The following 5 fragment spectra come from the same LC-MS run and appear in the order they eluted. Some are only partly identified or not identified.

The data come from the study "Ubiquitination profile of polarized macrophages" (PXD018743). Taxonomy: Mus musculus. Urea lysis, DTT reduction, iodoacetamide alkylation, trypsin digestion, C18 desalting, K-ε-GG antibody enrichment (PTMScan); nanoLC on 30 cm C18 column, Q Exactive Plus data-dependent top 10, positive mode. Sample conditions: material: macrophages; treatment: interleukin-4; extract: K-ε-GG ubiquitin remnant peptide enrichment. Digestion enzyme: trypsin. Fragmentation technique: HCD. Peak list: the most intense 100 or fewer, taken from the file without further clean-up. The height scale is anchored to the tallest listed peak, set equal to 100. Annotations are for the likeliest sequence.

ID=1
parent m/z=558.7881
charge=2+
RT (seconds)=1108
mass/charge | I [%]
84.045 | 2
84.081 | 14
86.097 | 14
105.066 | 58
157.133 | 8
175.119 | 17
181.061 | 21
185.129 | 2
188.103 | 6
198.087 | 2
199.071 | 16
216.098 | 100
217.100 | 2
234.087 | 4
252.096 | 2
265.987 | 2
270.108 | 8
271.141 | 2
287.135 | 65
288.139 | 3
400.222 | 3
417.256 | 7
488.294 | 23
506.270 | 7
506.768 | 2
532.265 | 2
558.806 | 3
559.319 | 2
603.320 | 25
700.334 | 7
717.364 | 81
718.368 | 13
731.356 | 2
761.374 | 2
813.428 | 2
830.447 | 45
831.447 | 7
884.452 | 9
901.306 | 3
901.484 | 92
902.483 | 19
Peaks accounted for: b2 216.098; y7 901.484; y5 717.364; b3 287.135; y6 830.447; y4 603.320; y3 488.294; y7 iso1 902.483; y1 175.119; b2-NH3 199.071; imm. L/I 86.097; y5 iso1 718.368; y7-NH3 884.452; b3-NH3 270.108; AL-CO internal 157.133; y8-H2O^2+ 506.270; y6 iso1 831.447; y2 417.256; a2 188.103; b4 400.222; b3 iso1 288.139; AL internal 185.129; b2-H2O 198.087; y6-NH3 813.428; y8-H2O^2+ iso1 506.768; b2 iso1 217.100; imm. Q-NH3 84.045
Plausible peptides:
- SQALNDAK[+114.0429]R | 90%

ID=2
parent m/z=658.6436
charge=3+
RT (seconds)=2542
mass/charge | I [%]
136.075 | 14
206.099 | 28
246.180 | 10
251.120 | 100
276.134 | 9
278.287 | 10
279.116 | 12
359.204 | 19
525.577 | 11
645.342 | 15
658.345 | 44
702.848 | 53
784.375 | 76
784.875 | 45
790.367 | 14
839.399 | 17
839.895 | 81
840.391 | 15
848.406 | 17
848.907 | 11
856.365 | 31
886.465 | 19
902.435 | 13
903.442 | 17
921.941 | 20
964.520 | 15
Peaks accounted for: a2 251.120; y14-NH3^2+ 839.895; y13^2+ 784.375; y12^2+ 702.848; y13^2+ iso1 784.875; b14-NH3^2+ 856.365; y15^2+ 921.941; y14-H2O^2+ 839.399; y14^2+ 848.406; y14-NH3^2+ iso1 840.391; y8 964.520; imm. Y 136.075; b2 279.116; y14^2+ iso1 848.907; y2 246.180; FQ internal 276.134
Plausible peptides:
- MFQYDSTHGK[+114.0429]FNGTVK | 75%
- MFQYDSTHGKFNGTVK[+114.0429] | 15%
Localization is not certain.

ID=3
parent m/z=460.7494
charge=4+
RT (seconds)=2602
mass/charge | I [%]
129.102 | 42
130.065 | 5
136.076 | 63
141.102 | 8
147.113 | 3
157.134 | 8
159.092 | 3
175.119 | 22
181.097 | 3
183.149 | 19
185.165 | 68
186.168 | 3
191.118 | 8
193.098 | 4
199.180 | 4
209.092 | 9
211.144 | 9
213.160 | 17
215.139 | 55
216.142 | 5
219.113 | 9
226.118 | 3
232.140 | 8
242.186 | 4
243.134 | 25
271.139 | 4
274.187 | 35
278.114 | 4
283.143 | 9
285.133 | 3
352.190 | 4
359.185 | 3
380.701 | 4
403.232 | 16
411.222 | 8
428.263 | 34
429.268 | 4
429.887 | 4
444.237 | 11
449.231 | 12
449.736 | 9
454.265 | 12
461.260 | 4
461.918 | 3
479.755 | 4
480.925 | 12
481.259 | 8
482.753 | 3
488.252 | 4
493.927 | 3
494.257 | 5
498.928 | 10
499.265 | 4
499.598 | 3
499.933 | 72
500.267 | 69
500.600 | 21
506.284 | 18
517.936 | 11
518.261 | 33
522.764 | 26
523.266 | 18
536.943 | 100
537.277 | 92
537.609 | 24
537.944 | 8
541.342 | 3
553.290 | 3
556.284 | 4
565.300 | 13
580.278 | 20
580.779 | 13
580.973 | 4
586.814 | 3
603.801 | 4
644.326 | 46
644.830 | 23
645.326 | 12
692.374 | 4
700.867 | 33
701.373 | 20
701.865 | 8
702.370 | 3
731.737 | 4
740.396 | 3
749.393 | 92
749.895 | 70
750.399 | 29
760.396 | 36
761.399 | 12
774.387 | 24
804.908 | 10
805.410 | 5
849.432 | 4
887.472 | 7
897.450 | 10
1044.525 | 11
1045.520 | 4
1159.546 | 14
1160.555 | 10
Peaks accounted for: y11^2+ 749.393; y11^3+ 499.933; y11^2+ iso1 749.895; y11^3+ iso1 500.267; a2 185.165; IE-CO internal 215.139; y9^2+ 644.326; y5 760.396; y2 274.187; y10^2+ 700.867; y4 518.261; y11^2+ iso2 750.399; y7^2+ 522.764; IE internal 243.134; y9^2+ iso1 644.830; y1 175.119; y11^3+ iso2 500.600; y10^2+ iso1 701.373; y8^2+ 580.278; PL-CO internal 183.149; y7^2+ iso1 523.266; b2 213.160; y3 403.232; y8 1159.546; y8^2+ iso1 580.779; y5 iso1 761.399; y6^2+ 449.231; PLKD internal 454.265; y9^2+ iso2 645.326; y7 1044.525; y6 897.450; y8 iso1 1160.555; y12-H2O^2+ 804.908; PL internal 211.144; y6^2+ iso1 449.736; y12-H2O^2+ iso1 805.410; IE-CO internal iso1 216.142; y5^2+ 380.701; LK internal 242.186; y9^3+ 429.887; y7 iso1 1045.520; y11-H2O^2+ 740.396; FH internal 285.133; a2 iso1 186.168
Plausible peptides:
- VIEPLKDFHK[+114.0429]DEVR picked at isotope +1 | 99%

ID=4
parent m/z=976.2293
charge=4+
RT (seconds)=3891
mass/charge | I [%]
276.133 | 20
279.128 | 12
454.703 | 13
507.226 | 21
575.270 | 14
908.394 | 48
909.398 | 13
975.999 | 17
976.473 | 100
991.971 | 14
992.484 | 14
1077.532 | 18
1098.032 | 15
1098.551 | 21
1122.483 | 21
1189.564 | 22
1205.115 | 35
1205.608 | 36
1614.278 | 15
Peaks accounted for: y7 908.394; y20^2+ iso1 1205.608; y20^2+ 1205.115; y4 507.226; y9 1122.483; FQ internal 276.133; y18^2+ 1098.032; y27^2+ 1614.278; y16^2+ 991.971; y7 iso1 909.398; y7^2+ 454.703
Plausible peptides:
- VAFQEVNSGC[+57.0215]TGK[+114.0429]TLLVRPYITTEDVC[+57.0215]QLC[+57.0215]AEK picked at isotope +1 | 60%
- other | 40%

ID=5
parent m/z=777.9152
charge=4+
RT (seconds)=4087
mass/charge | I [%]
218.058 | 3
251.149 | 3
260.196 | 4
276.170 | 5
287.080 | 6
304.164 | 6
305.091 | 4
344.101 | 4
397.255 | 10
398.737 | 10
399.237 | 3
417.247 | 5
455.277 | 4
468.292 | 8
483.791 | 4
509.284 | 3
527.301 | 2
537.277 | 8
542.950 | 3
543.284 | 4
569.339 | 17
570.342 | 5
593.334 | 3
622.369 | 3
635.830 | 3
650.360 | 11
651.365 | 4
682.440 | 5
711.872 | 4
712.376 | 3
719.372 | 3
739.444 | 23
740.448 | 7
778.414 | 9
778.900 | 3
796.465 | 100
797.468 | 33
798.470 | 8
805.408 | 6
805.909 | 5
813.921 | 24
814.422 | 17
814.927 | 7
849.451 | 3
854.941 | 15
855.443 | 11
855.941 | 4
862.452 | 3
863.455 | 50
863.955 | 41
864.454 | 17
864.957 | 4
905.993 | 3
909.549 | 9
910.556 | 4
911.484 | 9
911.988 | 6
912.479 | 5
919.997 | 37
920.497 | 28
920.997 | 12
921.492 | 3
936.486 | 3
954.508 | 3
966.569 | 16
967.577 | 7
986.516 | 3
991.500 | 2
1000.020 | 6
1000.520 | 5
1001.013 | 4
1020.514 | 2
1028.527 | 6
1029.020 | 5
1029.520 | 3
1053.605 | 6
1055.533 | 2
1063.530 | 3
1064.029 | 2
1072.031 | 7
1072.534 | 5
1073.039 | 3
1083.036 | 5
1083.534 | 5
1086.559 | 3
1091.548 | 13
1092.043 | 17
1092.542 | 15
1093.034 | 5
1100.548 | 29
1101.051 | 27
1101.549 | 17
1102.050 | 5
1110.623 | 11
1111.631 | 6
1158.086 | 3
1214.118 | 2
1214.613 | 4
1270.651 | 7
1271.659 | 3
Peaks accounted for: y8 796.465; b14^2+ 863.455; b14^2+ iso1 863.955; b15^2+ 919.997; y8 iso1 797.468; b19^2+ 1100.548; b15^2+ iso1 920.497; b19^2+ iso1 1101.051; b13^2+ 813.921; y7 739.444; y5 569.339; b14^2+ iso2 864.454; b19^2+ iso2 1101.549; b19-H2O^2+ iso1 1092.043; b13^2+ iso1 814.422; y10 966.569; b14-NH3^2+ 854.941; b19-H2O^2+ iso2 1092.542; b19-H2O^2+ 1091.548; b15^2+ iso2 920.997; y12 1110.623; b14-NH3^2+ iso1 855.443; y3 397.255; y8^2+ 398.737; b15-NH3^2+ 911.484; y9 909.549; y4 468.292; y8 iso2 798.470; y10 iso1 967.577; y7 iso1 740.448; b13^2+ iso2 814.927; b18^2+ 1072.031; y13 1270.651; b16^2+ 1000.020; C[+57.0215]GS-H2O internal 287.080; y12 iso1 1111.631; b15-NH3^2+ iso1 911.988; y11 1053.605; b17^2+ 1028.527; b13-NH3^2+ 805.408; b2 304.164; b13-NH3^2+ iso1 805.909; b19-H2O^2+ iso3 1093.034; a2 276.170; b19^2+ iso3 1102.050; b16^2+ iso1 1000.520; b3 417.247; b17^2+ iso1 1029.020; y5 iso1 570.342; b18^2+ iso1 1072.534; b14^2+ iso3 864.957; y9^2+ 455.277; b16^2+ iso2 1001.013; y10^2+ 483.791; b22^2+ iso1 1214.613; y9 iso1 910.556; b14-NH3^2+ iso2 855.941; y2 260.196; C[+57.0215]GS internal 305.091; b13^3+ iso1 543.284; y8^2+ iso1 399.237; y13 iso1 1271.659; b15^2+ iso3 921.492; b13^3+ 542.950; C[+57.0215]G internal 218.058; y13^2+ 635.830; b18^2+ iso2 1073.039; b17^2+ iso2 1029.520; HL internal 251.149; b22^2+ 1214.118; b16-NH3^2+ 991.500; y11^2+ 527.301
Plausible peptides:
- W[+3.9949]LLQHTEYRPQVAVIC[+57.0215]GSGLGGLTAHLK | 85%
- other | 15%